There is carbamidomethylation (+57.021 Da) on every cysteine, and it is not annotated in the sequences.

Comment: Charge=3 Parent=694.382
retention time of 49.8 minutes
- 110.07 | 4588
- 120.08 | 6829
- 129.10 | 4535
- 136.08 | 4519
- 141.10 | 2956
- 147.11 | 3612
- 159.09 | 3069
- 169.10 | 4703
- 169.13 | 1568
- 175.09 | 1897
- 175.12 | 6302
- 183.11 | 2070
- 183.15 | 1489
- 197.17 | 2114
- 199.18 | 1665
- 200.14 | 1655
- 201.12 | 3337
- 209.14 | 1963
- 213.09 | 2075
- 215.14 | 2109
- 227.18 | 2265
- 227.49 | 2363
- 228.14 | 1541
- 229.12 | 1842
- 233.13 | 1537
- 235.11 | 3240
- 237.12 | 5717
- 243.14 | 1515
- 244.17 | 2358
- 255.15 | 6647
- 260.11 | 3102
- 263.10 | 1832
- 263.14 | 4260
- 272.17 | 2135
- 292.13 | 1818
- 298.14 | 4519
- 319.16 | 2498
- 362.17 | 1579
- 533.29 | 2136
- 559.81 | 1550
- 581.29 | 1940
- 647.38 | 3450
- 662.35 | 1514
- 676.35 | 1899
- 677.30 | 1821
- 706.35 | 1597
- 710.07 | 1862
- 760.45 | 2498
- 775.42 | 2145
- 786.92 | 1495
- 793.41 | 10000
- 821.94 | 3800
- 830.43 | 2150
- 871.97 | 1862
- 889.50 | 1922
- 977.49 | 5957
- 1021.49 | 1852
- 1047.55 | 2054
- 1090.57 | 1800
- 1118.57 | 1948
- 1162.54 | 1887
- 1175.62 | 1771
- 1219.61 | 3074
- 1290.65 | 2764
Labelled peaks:
110.07,imm(H)
136.08,imm(Y)
147.11,y1
209.14,a2
319.16,y3
362.17,PYT internal
533.29,y5
559.81,b10²⁺
647.38,b6
760.45,b7
793.41,y7
821.94,y15-H2O²⁺
889.50,b8
1175.62,b11
Rank 1: HVPSLILETQGIPYTLN[Deamidated]GK
Confidence in the match: 0.30
Competing matches: something else - 0.70
Observed mass: 2080.124 Da

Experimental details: The sample comes from Bos taurus. Experimental condition: strain: Holstein; material: rumen epithelium. Digestion: trypsin. The spectra come from Q Exactive HF, and fragmentation was by HCD.